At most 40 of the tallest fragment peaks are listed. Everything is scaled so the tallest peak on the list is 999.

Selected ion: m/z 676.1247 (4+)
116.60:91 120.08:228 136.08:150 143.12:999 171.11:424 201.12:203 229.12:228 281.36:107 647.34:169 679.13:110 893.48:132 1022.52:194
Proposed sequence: GIVEGLLDKLNVLDSIEFVQSERK [60%]; alternatively something else [40%]
Annotation: imm. F 120.08 | a2+ 143.12 | b2+ 171.11 | internal-SI 201.12 | internal-VE 229.12 | y5+ 647.34 | y7+ 893.48 | y8+ 1022.52

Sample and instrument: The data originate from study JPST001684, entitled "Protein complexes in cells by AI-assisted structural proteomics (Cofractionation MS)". The sample material stems from Bacillus subtilis subsp. subtilis str. 168. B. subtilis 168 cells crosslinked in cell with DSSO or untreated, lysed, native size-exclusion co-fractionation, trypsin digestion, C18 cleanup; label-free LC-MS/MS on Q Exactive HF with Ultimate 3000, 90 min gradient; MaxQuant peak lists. Protease for the digest: trypsin.